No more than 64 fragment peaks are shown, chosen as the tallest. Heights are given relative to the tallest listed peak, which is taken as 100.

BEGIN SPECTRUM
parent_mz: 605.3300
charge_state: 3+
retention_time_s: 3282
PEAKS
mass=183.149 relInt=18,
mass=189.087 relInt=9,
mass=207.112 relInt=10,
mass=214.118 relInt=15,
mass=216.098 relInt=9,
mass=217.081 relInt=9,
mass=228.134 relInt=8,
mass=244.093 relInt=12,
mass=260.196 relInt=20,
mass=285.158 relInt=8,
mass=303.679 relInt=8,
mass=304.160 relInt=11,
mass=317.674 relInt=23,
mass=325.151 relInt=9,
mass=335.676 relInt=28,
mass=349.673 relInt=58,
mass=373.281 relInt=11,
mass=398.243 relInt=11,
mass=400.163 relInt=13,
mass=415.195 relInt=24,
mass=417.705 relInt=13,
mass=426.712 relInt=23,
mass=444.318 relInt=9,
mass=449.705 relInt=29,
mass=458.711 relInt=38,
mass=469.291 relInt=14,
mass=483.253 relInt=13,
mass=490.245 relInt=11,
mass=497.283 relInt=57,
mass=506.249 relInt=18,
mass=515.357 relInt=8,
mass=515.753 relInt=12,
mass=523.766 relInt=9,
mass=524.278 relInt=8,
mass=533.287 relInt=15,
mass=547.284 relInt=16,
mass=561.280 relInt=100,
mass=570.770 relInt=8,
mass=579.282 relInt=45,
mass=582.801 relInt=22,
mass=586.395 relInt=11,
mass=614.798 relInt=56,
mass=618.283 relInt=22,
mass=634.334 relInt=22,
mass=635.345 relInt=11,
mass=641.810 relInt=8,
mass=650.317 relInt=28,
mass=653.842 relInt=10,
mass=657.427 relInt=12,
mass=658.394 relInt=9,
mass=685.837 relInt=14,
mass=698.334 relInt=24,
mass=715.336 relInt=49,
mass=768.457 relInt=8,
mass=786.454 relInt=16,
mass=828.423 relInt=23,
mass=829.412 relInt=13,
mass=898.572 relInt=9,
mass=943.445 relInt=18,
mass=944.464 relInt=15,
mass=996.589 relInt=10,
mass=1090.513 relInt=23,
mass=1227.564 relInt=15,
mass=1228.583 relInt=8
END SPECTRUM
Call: RM[Oxidation]SVAHMSLQAAAALLK, 99%
Bond coverage: 11 of 16 | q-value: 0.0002 | Protein match: Inactive rhomboid protein 2 (RHBDF2, Q6PJF5) | Observed mass: 1812.968 Da | Residues whose order the peaks leave open: R1-V4, L9-Q10, L16-K17
Ion assignments: 561.280: b5, 349.673: b6^2+, 497.283: b5-64, 614.798: b11^2+, 579.282: b10^2+, 458.711: b8^2+, 449.705: b8-18^2+, 650.317: b12^2+, 698.334: b6, 415.195: b7^2+, 260.196: y2, 506.249: b9-18^2+, 533.287: a5, 214.118: AAA internal, 685.837: b13^2+, 657.427: y7, 490.245: b4, 586.395: y6, 373.281: y3, 898.572: y9, 444.318: y4, 285.158: AAAA internal, 515.357: y5, 768.457: y8-17, 1228.583: b11, 570.770: b10-17^2+, 641.810: b12-17^2+
Likely co-fragmented peptide: INEMVHFDLPGQEER (3+, m/z 605.29): 228.134: b2, 304.160: y2, 618.283: y5, 715.336: y6, 828.423: y7, 943.445: y8, 1090.513: y9

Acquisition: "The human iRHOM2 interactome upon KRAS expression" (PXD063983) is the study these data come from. The biological material was derived from Homo sapiens. The sample: material: cells (anti-HA immunoprecipitate); genotype: HA-iRhom2 wild type; treatment: KRAS G12V expression; medium: DMEM high glucose with 10% FBS; extract: anti-HA pull-down, on-bead tryptic digest. The protein sample was treated with trypsin for digestion. Note that the data were acquired on Q Exactive with HCD fragmentation.